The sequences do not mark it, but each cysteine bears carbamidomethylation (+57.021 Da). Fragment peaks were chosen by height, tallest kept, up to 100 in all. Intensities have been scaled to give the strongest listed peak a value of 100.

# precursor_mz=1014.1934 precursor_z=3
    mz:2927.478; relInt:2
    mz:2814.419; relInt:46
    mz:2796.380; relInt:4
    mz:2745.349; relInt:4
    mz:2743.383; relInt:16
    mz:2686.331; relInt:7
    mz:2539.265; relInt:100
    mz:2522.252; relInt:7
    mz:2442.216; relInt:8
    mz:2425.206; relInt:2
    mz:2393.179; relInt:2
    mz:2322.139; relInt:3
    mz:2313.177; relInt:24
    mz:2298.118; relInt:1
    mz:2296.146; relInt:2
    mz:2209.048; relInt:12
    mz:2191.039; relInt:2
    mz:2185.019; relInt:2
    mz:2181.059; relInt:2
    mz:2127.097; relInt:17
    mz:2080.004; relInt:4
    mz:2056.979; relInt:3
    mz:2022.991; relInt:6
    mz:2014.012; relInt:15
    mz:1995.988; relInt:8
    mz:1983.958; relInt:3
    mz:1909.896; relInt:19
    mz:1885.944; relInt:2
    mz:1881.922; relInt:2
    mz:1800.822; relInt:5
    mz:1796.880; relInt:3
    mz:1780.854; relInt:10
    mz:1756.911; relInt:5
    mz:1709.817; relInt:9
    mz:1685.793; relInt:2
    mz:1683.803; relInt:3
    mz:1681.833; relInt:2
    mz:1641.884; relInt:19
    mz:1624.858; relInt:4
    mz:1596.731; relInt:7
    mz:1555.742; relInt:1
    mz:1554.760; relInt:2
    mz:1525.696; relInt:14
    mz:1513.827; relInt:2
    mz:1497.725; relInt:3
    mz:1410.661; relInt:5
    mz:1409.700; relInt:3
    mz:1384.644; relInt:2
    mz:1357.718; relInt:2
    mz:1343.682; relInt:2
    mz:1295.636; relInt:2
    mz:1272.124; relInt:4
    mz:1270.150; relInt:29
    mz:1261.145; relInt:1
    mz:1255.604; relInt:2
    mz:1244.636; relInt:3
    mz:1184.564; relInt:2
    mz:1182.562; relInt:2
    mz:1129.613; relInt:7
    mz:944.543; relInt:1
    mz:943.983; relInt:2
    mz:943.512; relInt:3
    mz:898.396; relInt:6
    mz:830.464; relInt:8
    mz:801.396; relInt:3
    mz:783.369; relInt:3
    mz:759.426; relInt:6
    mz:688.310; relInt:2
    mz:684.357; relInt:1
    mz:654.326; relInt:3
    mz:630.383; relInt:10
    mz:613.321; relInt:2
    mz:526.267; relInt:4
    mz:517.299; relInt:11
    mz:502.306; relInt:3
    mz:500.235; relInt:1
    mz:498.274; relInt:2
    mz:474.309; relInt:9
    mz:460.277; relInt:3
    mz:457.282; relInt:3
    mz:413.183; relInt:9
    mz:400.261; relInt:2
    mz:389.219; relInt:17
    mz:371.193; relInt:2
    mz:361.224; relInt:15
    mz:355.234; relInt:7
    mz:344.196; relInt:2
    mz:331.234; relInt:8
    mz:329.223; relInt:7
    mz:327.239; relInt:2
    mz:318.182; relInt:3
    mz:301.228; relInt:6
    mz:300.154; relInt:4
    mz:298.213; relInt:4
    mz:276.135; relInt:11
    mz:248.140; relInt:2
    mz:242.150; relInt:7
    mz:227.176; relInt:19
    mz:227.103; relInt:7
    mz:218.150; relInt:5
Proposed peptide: IIAGFPEWLQEDQRIDDALAELGELAK
Probability correct: 99%
Modified residues: none; Elemental formula: C137H214N34O44; Calculated monoisotopic mass: 3039.5553 Da; Share of listed intensity explained: 71%; Cleavages seen: 23 of 26; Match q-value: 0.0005; Precursor neutral mass: 3039.558 Da
Fragment annotation:
218.15  y(2)
227.10  PE internal
227.18  b(2)
242.15  LQ internal
276.14  AGF internal
298.21  b(3)
300.15  DAL internal
327.24  a(4)
331.23  y(3)
355.23  b(4)
371.19  LQE internal
389.22  IAGF internal
413.18  PEW internal
460.28  y(4)
474.31  a(5)
502.31  b(5)
517.30  y(5)
526.27  PEWL internal
630.38  y(6)
654.33  PEWLQ internal
759.43  y(7)
783.37  PEWLQE internal
830.46  y(8)
1129.61  y(11)
1244.64  y(12)
1261.15  y(22)-H2O 2+
1270.15  y(22) 2+
1343.68  y(23) 2+
1357.72  y(13)
1513.83  y(14)
1624.86  y(15)-NH3
1641.88  y(15)
1756.91  y(16)
1885.94  y(17)
1995.99  y(18)-H2O
2014.01  y(18)
2080.00  b(18)-H2O
2127.10  y(19)
2296.15  y(20)-NH3
2313.18  y(20)
2393.18  b(21)-H2O
2425.21  y(21)-NH3
2442.22  y(21)
2522.25  y(22)-NH3
2539.27  y(22)
2686.33  y(23)
2743.38  y(24)
2796.38  y(25)-H2O
2814.42  y(25)
2927.48  y(26)

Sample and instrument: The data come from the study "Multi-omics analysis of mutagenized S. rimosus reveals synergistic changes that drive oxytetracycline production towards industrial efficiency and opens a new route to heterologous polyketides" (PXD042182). The sample derives from Streptomyces rimosus subsp. rimosus. Conditions of this sample: material: cells. The protease used was trypsin. The instrument used was Q Exactive HF. Processing: isotope clusters collapsed and converted to charge 1; other peaks left as measured.